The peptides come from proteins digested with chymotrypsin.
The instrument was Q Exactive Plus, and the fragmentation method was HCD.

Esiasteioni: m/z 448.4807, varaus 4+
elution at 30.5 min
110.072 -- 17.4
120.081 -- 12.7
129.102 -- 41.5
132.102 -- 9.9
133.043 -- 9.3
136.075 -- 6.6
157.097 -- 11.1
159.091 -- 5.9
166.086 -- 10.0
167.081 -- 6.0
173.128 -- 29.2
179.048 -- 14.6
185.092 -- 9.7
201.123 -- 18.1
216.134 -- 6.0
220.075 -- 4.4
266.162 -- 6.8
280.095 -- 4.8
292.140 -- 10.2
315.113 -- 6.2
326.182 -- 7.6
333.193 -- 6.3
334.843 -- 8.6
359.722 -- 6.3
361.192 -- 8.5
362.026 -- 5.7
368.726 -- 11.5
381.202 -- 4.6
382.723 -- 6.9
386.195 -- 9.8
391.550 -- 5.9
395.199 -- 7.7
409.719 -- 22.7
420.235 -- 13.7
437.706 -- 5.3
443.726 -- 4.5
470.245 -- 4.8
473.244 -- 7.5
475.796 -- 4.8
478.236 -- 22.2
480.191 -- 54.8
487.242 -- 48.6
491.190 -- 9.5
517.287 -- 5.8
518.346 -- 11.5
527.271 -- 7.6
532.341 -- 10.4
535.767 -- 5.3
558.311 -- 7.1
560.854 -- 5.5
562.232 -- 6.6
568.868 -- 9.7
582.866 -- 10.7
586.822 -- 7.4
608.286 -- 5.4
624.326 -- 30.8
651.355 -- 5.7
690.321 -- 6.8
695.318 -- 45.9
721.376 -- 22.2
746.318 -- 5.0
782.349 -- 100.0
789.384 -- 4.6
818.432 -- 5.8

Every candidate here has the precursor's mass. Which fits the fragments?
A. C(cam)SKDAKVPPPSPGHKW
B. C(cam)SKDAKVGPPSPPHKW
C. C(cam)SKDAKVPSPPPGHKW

It's C: C(cam)SKDAKVPSPPPGHKW.

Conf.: 0.99
Interpreted peaks:
Imm-H	110.072
a1	133.043
Imm-W	159.091
a2	220.075
PGH internal	292.140
y2	333.193
y9^3+	334.843
y6^2+	361.192
b7-H2O^2+	386.195
b7^2+	395.199
y7^2+	409.719
PGHK internal	420.235
b8^2+	443.726
y3	470.245
b9-H2O^2+	478.236
b9^2+	487.242
b4	491.190
PPGHK internal	517.287
y4	527.271
b10^2+	535.767
b5	562.232
y5	624.326
b6	690.321
y6	721.376
b7	789.384
y7	818.432